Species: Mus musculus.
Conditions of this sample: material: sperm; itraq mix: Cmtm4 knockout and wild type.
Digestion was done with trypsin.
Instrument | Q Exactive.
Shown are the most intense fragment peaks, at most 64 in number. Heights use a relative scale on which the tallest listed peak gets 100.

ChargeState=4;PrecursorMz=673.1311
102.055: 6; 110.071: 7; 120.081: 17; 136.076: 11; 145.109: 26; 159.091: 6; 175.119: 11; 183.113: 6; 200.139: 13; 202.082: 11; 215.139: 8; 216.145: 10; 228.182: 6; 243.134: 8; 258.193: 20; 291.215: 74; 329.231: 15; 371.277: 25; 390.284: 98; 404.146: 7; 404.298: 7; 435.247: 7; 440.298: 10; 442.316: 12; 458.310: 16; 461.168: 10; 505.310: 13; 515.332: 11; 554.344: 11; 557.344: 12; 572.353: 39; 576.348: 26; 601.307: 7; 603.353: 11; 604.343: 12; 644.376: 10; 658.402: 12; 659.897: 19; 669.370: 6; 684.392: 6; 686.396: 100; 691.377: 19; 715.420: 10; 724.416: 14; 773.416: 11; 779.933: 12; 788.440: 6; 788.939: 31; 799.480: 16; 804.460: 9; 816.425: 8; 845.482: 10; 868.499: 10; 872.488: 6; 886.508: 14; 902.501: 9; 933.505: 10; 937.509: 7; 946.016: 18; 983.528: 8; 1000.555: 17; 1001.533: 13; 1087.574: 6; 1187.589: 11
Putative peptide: (itraq4)-IISNNLSNIEELK(itraq4)EIDADVK(itraq4) (confidence 0.99)
Modifications: an iTRAQ 4-plex tag on the N-terminus, an iTRAQ 4-plex tag on K13 and an iTRAQ 4-plex tag on K20
Elemental formula: C109[13C]9H201N28[15N]3O39
Calculated monoisotopic mass: 2688.4911 Da
Explained intensity: 75%
Protein: Pyruvate dehydrogenase E1 component subunit alpha, testis-specific form, mitochondrial (Pdha2, P35487)
Residues: 325-344
Protein's organism: Mus musculus
Residues the ladder does not order: none
Interpreted peaks:
102.055: 6 [immonium E]; 110.071: 7 [?]; 120.081: 17 [?]; 136.076: 11 [?]; 145.109: 26 [cleaved tag]; 159.091: 6 [?]; 175.119: 11 [?]; 183.113: 6 [?]; 200.139: 13 [?]; 202.082: 11 [internal SN]; 215.139: 8 [internal IE-CO]; 216.145: 10 [?]; 228.182: 6 [?]; 243.134: 8 [internal IE]; 258.193: 20 [b1]; 291.215: 74 [y1]; 329.231: 15 [?]; 371.277: 25 [b2]; 390.284: 98 [y2]; 404.146: 7 [?]; 404.298: 7 [?]; 435.247: 7 [?]; 440.298: 10 [b3-H2O]; 442.316: 12 [?]; 458.310: 16 [b3]; 461.168: 10 [?]; 505.310: 13 [y3]; 515.332: 11 [internal ELK(itraq4)]; 554.344: 11 [b4-H2O]; 557.344: 12 [?]; 572.353: 39 [b4]; 576.348: 26 [y4]; 601.307: 7 [?]; 603.353: 11 [y8(2+)]; 604.343: 12 [?]; 644.376: 10 [internal EELK(itraq4)]; 658.402: 12 [a5]; 659.897: 19 [y9(2+)]; 669.370: 6 [b5-NH3]; 684.392: 6 [?]; 686.396: 100 [b5]; 691.377: 19 [y5]; 715.420: 10 [?]; 724.416: 14 [y10(2+)]; 773.416: 11 [?]; 779.933: 12 [y11-H2O(2+)]; 788.440: 6 [?]; 788.939: 31 [y11(2+)]; 799.480: 16 [b6]; 804.460: 9 [y6]; 816.425: 8 [?]; 845.482: 10 [y12(2+)]; 868.499: 10 [b7-H2O]; 872.488: 6 [?]; 886.508: 14 [b7]; 902.501: 9 [y13(2+)]; 933.505: 10 [y7]; 937.509: 7 [y14-NH3(2+)]; 946.016: 18 [y14(2+)]; 983.528: 8 [b8-NH3]; 1000.555: 17 [b8]; 1001.533: 13 [?]; 1087.574: 6 [?]; 1187.589: 11 [?]